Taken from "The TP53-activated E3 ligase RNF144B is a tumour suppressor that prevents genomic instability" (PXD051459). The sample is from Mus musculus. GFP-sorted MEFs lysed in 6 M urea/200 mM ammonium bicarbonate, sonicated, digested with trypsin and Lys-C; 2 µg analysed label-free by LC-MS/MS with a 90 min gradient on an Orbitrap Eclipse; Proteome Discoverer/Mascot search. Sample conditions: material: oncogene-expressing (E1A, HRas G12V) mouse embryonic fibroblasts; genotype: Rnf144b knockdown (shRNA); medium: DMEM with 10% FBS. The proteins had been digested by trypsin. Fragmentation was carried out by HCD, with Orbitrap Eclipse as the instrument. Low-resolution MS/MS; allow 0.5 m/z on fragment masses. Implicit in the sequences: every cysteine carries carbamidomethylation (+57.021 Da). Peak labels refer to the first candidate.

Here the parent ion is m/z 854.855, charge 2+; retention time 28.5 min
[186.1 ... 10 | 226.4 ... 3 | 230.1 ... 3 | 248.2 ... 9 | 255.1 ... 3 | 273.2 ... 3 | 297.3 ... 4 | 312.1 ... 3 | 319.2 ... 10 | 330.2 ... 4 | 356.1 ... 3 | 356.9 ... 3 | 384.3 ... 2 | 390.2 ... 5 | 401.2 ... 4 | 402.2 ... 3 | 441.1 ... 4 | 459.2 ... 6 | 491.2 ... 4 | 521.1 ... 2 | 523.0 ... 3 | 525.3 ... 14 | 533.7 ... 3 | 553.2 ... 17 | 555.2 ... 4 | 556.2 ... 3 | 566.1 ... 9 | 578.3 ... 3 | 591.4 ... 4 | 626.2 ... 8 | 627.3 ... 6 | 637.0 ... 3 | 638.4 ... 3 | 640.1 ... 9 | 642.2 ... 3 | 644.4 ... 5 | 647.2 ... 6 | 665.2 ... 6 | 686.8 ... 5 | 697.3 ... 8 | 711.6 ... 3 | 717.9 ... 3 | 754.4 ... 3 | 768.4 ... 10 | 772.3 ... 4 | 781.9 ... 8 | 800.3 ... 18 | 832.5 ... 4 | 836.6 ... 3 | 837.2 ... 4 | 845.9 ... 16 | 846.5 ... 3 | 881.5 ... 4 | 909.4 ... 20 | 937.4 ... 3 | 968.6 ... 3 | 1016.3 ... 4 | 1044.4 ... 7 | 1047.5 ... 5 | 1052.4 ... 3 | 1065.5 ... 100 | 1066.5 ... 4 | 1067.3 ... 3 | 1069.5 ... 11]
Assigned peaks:
y9 909.4
b7 800.3
b5 553.2
precursor-H2O++ 845.9
a5 525.3
y10 1069.5
y3 319.2
y2 248.2
b6 640.1
b15++ 781.9
b9 1044.4
y4 390.2
y5 491.2
a7 772.3
y2-H2O 230.1
y10-NH3 1052.4
y6 578.3
Best candidate: (pyro)-QSCGHSCPFSSTAATK, 99%
Mods: cyclisation to pyroglutamate on the N-terminus
Formula: C69H105N21O26S2
Calculated monoisotopic mass: 1707.6981 Da
Bonds covered: 10 of 15
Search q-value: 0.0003
Protein: MMS19 nucleotide excision repair protein homolog (Mms19, Q9D071)
Position in protein: 745-760
Taxon: Mus musculus
Neutral mass: 1707.695 Da
Stretches of unproven order: Q1-H5, P8-F9